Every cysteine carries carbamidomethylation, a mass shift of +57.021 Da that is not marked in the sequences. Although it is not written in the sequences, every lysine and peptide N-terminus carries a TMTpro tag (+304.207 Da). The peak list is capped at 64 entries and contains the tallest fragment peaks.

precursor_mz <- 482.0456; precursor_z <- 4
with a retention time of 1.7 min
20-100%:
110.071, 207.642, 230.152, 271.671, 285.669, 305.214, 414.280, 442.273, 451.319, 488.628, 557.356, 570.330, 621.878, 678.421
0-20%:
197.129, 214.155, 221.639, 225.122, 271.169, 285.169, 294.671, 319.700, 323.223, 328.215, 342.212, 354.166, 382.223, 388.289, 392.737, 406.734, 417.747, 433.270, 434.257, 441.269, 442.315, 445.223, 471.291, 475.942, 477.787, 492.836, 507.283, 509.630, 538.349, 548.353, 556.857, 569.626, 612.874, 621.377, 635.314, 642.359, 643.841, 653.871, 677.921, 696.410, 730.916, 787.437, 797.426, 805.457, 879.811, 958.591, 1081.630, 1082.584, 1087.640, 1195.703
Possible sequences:
1. HQLEETKK: 99%
Mods: only the fixed ones; Calculated monoisotopic mass: 1924.1563 Da; Bond coverage: 7 of 7; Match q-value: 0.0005; From protein: Oxysterol-binding protein 1 (OSBP, P22059); Organism: Homo sapiens; Precursor neutral mass: 1924.153 Da; Residues whose order the peaks leave open: none
Peak annotations:
* 442.273 = b1
* 285.669 = b2^2
* 621.878 = y5^2
* 557.356 = y4^2
* 414.280 = a1
* 451.319 = y1
* 305.214 = intact tag
* 110.071 = H immonium
* 678.421 = y6^2
* 570.330 = b2
* 492.836 = y3^2
* 442.315 = y2^2
* 221.639 = b1^2
* 548.353 = y4-H2O^2
* 612.874 = y5-H2O^2
* 342.212 = b3^2
* 477.787 = p-NH3^4
* 406.734 = b4^2

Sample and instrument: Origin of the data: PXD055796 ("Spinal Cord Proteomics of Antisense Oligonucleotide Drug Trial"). This sample is of Homo sapiens origin. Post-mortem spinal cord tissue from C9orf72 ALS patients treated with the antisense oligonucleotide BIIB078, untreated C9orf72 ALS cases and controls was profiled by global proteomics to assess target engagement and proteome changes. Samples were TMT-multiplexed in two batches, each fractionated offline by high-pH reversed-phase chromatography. Sample conditions: run type: fraction series; material: spinal cord tissue; extract: high-pH reversed-phase peptide fraction; fraction: 87. Cleavage enzyme: trypsin. Fragmentation by HCD; spectra measured on Orbitrap Astral.